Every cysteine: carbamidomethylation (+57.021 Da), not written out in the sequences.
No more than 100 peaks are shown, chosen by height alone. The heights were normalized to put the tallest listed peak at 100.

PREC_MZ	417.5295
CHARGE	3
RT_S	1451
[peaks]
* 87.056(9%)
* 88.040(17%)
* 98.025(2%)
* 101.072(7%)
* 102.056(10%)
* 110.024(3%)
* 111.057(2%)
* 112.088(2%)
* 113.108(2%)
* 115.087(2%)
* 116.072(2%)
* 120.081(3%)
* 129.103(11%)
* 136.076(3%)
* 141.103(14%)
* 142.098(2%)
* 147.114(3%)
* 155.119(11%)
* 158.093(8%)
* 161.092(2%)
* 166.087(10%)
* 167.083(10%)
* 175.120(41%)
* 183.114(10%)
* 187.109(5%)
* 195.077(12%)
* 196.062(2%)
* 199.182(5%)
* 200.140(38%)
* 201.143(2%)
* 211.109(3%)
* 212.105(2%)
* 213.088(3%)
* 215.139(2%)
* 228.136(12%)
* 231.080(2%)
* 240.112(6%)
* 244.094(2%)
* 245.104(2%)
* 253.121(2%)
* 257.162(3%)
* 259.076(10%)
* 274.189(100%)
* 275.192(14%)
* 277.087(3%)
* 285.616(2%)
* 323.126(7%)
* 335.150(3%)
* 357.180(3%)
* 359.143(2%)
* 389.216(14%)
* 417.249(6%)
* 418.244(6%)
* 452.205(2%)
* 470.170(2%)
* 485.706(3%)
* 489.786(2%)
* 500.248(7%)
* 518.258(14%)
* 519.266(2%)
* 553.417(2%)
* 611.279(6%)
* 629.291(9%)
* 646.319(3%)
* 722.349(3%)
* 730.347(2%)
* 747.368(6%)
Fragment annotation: 175.120 y1, 274.189 y2, 389.216 y3, 518.258 y4, 646.319 y5, 747.368 y6, 228.136 b2, 357.180 b3, 158.093 y1-NH3, 257.162 y2-NH3, 500.248 y4-H2O, 629.291 y5-NH3, 730.347 y6-NH3, 211.109 b2-NH3, 87.056 a1, 200.140 a2, 259.076 internal EM[+15.9949]-H2O, 277.087 internal EM[+15.9949], 88.040 immonium D, 101.072 immonium Q, 102.056 immonium E, 112.088 immonium R-NH3, 201.143 a2 isotope, 275.192 y2 isotope, 519.266 y4 isotope
Peptide call: NIEM[+15.9949]TQEDVR, confident
Precursor error: +4.6 ppm | Bonds covered: 8 of 9 | Protein: U5 small nuclear ribonucleoprotein 200 kDa helicase (SNRNP200, O75643) | Location: 638-647 | Protein's organism: Homo sapiens | Precursor neutral mass: 1249.567 Da | Stretches of unproven order: N1-I2

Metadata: The biological material was derived from Homo sapiens. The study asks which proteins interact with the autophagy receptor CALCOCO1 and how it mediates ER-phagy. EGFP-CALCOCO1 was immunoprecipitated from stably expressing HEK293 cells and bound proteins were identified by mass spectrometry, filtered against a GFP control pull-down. Protein digestion was performed with trypsin. The spectra come from Q Exactive, and fragmentation was by HCD.